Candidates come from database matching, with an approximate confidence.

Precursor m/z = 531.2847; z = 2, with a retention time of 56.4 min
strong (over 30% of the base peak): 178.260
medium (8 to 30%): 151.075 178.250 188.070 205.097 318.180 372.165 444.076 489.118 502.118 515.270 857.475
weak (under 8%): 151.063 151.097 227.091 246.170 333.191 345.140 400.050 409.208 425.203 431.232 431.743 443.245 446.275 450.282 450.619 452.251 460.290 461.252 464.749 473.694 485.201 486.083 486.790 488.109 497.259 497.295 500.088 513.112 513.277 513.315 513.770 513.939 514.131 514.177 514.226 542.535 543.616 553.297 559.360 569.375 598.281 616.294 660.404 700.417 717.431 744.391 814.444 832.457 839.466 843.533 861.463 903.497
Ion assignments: 205.10 y(1)+ +W, 318.18 y(2)+ +L, 446.28 y(3)+ +K, 559.36 y(4)+ +I, 660.40 y(5)+ +T, 717.43 y(6)+ +G, 832.46 y(7)+ +D, 903.50 y(8)+ +A, 452.25 y(8)++, 345.14 b(4)+, 616.29 b(7)+ +GTI, 744.39 b(8)+ +K, 857.48 b(9)+ +L, 814.44 y(7)-H2O+, 443.25 y(8)-H2O++, 485.20 b(6)-H2O+, 598.28 b(7)-H2O+, 839.47 b(9)-H2O+
Rank 1: ASADGTIKLW, 0.99
PTMs: none; Chemical formula: C48H76N12O15; Calculated monoisotopic mass: 1060.5553 Da; Precursor mass error: -0.4 ppm; Intensity explained: 28%; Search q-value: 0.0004; Protein's organism: Homo sapiens; Residues the ladder does not order: A1-S2

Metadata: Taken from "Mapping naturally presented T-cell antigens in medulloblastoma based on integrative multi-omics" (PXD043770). This one is from Homo sapiens. Conditions of this sample: material: brain tumor tissue; clinical group: medulloblastoma; extract: HLA class I immunoprecipitation (W6/32). Protease treatment was omitted before the peptides were measured. The fragmentation method was CID, and the measurements were made on Orbitrap Fusion Lumos.